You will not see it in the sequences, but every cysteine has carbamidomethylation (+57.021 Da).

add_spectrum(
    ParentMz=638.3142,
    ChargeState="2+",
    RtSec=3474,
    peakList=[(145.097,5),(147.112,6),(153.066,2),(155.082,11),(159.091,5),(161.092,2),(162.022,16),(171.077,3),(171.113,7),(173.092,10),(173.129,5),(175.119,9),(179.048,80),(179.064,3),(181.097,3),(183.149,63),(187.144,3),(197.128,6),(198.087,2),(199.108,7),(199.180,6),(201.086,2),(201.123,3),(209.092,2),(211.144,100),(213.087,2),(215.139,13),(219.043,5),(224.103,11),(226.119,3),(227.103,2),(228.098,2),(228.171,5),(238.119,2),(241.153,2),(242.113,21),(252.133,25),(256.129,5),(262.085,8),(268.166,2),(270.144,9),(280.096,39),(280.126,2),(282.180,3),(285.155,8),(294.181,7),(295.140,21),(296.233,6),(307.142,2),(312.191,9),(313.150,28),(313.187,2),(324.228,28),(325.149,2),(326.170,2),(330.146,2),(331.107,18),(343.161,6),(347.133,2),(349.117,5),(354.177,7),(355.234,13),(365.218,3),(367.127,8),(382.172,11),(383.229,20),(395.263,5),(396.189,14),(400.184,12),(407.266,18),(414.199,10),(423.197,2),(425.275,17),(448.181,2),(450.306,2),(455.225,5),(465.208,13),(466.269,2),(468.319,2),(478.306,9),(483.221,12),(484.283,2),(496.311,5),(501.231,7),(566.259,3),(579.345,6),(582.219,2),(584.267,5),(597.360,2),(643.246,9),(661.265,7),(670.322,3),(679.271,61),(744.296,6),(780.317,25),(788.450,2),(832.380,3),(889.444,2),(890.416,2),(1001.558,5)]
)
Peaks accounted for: 179.048 [y1], 280.096 [y2], 367.127 [y3], 582.219 [y6], 679.271 [y7], 780.317 [y8], 173.092 [b2], 270.144 [b3], 383.229 [b4], 496.311 [b5], 597.360 [b6], 262.085 [y2-H2O], 349.117 [y3-H2O], 661.265 [y7-H2O], 155.082 [b2-H2O], 252.133 [b3-H2O], 365.218 [b4-H2O], 478.306 [b5-H2O], 579.345 [b6-H2O], 145.097 [a2], 355.234 [a4], 468.319 [a5], 224.103 [internal PGS-H2O], 238.119 [internal TPG-H2O], 242.113 [internal PGS], 256.129 [internal TPG], 294.181 [internal TPL-H2O], 312.191 [internal TPL], 313.150 [internal PGSA], 324.228 [internal PLI], 343.161 [internal TPGS], 400.184 [internal PGSAS], 425.275 [internal TPLI], 501.231 [internal PGSAST]
Proposed peptide: ATPLITPGSASTC
Confidence in the match: high
Mods: only the fixed ones
Formula: C53H90N14O20S
Calculated monoisotopic mass: 1274.6177 Da
Explained intensity: 50%
Bond coverage: 9 of 12
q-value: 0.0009
From protein: FXYD domain-containing ion transport regulator (A0A5F5PKB2)
Precursor neutral mass: 1274.614 Da

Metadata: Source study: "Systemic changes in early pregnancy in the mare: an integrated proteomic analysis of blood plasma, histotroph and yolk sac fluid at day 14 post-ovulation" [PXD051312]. The sample was prepared from Equus caballus. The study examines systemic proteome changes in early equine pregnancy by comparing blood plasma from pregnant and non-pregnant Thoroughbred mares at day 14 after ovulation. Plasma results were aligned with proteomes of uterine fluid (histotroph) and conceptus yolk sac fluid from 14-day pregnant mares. Proteins were digested with trypsin. Fragmentation by HCD.